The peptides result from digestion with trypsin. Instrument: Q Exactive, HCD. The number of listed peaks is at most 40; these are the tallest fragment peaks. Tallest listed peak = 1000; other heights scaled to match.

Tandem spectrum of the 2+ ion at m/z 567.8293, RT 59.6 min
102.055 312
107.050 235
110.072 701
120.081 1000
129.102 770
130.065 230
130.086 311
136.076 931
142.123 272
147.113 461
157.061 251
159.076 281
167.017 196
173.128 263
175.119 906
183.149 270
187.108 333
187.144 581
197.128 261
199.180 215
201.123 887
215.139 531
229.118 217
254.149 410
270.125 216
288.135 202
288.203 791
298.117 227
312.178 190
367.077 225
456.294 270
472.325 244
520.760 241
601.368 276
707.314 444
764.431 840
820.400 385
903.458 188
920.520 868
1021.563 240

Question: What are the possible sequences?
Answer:
  LTGVYELALR (99%)

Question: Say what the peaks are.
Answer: 102.06 = imm(E) | 136.08 = imm(Y) | 159.08 = int(TG) | 175.12 = y_1 | 187.14 = a_2 | 197.13 = b_2-H2O | 215.14 = b_2 | 254.15 = b_3-H2O | 288.20 = y_2 | 472.33 = y_4 | 601.37 = y_5 | 764.43 = y_6 | 920.52 = y_8 | 1021.56 = y_9

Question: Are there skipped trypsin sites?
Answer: No, none.

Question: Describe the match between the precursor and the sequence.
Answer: Taking 567.8295 as the calculated m/z, the error equals -0.4 ppm.

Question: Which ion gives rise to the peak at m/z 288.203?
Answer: Peak at m/z 288.203, assigned y_2: the last 2 residues (LR), charge 1+.

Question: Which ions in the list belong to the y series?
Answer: y1, y2, y4, y5, y6, y8 and y9.